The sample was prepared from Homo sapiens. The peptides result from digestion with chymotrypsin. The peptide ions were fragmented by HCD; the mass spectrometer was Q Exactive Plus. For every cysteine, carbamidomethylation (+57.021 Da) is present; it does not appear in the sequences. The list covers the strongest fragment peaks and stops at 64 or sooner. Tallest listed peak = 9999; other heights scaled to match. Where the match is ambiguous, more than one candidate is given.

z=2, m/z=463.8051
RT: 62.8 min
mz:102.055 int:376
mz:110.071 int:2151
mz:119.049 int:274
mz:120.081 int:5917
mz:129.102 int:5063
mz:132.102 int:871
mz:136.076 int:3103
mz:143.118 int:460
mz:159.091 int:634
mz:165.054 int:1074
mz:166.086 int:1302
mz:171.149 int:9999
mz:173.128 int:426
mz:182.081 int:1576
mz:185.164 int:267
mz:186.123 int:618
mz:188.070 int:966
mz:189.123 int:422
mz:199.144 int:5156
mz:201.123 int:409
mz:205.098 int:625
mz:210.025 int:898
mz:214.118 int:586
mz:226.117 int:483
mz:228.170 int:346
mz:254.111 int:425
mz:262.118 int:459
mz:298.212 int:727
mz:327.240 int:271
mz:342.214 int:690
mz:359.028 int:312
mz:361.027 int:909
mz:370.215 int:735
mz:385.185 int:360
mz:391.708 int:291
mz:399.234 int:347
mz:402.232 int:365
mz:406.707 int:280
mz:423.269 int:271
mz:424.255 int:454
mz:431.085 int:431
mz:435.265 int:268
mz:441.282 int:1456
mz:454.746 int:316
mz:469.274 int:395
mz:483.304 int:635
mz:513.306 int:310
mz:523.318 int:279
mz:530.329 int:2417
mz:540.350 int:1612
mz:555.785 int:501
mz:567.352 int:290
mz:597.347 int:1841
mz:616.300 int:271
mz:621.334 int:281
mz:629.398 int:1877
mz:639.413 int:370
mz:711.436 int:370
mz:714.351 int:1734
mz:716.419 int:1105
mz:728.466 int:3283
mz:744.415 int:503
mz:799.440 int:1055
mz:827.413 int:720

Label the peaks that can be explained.
m/z 132.102: y1
m/z 189.123: y2
m/z 402.232: y4
m/z 530.329: y5
m/z 629.398: y6
m/z 728.466: y7
m/z 199.144: b2
m/z 298.212: b3
m/z 639.413: b6
m/z 513.306: y5-NH3
m/z 711.436: y7-NH3
m/z 171.149: a2
m/z 327.240: int. VVK
m/z 342.214: int. VKN
m/z 399.234: int. KNVG
m/z 441.282: int. VVKN

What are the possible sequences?
VVVVKNVGL (very high, 99%)

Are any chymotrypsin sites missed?
None were missed.